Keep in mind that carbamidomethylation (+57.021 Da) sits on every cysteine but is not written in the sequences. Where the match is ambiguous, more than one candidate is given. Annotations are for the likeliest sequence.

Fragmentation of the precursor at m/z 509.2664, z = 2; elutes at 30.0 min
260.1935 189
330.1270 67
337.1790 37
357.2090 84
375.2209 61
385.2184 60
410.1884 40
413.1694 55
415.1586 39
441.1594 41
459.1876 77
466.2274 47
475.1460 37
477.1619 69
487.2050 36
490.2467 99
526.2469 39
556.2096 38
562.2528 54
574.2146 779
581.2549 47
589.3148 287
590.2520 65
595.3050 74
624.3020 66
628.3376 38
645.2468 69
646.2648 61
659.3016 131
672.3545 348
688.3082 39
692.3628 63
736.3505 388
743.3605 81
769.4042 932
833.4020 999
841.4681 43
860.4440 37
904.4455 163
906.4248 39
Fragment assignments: 260.1935 -> y2 +IK, 375.2209 -> y3 +D, 490.2467 -> y4 +D, 589.3148 -> y5 +V, 736.3505 -> y6 +M(+15.99), 833.4020 -> y7 +P, 904.4455 -> y8 +A, 357.2090 -> y3-H2O, 672.3545 -> y6-CH4SO, 769.4042 -> y7-CH4SO, 330.1270 -> internal-VDD, 459.1876 -> internal-PM(+15.99)VD, 477.1619 -> internal-M(+15.99)VDD, 574.2146 -> internal-PM(+15.99)VDD
Best match: IAPM(+15.99)VDDIK
Reliability: 99%
Next best: none
Modifications: oxidation on M4 | Molecular formula: C44H76N10O15S | Precursor mass error: -2.9 ppm | Explained intensity: 77% | Bond coverage: 7 of 8 | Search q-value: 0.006 | Protein: Apolipoprotein A-Ib (apoa1b, A0A8C9ZIM2) | Position in protein: 236-244 | Measured neutral mass: 1016.518 Da | Order taken from the database: I8-K9

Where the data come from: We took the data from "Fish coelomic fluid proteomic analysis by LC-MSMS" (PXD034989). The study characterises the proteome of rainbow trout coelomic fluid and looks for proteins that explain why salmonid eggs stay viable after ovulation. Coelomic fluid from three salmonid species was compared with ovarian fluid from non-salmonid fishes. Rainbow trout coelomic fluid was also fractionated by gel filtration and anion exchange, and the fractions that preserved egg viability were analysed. Proteolysis: trypsin. MS/MS acquired on timsTOF Pro.